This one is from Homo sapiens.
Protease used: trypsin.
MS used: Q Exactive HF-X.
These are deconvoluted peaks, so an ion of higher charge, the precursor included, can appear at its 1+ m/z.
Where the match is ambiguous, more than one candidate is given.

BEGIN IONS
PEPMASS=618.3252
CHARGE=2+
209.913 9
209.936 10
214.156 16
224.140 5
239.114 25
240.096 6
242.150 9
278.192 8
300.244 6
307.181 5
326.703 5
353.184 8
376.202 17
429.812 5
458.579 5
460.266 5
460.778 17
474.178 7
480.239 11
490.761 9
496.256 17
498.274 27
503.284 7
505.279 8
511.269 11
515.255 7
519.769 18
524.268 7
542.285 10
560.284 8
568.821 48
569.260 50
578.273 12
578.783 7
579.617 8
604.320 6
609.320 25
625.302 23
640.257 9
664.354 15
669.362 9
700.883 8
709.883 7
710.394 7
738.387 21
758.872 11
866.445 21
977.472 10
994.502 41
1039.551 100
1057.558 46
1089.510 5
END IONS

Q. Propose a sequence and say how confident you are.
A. QIQQLESNNR[Label:13C(6)]
ID confidence: firm, 99%

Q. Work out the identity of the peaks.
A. 994.502 is y8, 498.274 is b4, 609.320 is prec-18^2+, 625.302 is y5, 738.387 is y6, 866.445 is y7, 496.256 is y4, 214.156 is a2, 977.472 is y8-17, 242.150 is b2, 353.184 is b3-17, 224.140 is b2-18

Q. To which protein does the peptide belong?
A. Rho-associated protein kinase 2 (ROCK2, O75116), residues 591 to 600.

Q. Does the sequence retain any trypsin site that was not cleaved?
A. It has none.

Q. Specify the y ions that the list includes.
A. y4, y5, y6, y7 and y8.